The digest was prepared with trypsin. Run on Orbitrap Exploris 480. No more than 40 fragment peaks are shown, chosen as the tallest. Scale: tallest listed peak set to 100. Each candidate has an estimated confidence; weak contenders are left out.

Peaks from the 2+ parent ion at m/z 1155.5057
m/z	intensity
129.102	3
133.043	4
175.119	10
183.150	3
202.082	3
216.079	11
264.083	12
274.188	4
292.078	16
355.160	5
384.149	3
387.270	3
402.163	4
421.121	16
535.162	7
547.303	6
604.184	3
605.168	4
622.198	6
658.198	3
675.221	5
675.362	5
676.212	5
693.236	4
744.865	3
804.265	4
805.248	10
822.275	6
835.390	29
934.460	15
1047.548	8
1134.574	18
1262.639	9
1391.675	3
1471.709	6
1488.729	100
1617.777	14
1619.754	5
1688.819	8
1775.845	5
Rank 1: C[Carbamidomethyl]MENSAEPEQSLVC[Carbamidomethyl]QC[Carbamidomethyl]LVR
ID confidence: very high, 99%
Formula: C91H152N28O34S4
Cleavages seen: 17 of 18
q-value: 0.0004
Measured neutral mass: 2308.997 Da
Cleavage: one end was not made by the enzyme
Order not shown by the fragments: C1-M2
Peak annotations:
133.043: a1
175.119: y1
202.082: int. NS
264.083: a2
274.188: y2
292.078: b2
355.160: int. PEQ
387.270: y3
402.163: int. ENSA
421.121: b3
535.162: b4
547.303: y4
604.184: b5-18
605.168: b5-17
622.198: b5
675.221: b6-18
675.362: y5
676.212: b6-17
693.236: b6
744.865: y12(2+)
804.265: b7-18
805.248: b7-17
822.275: b7
835.390: y6
934.460: y7
1047.548: y8
1134.574: y9
1262.639: y10
1391.675: y11
1471.709: y12-17
1488.729: y12
1617.777: y13
1688.819: y14
1775.845: y15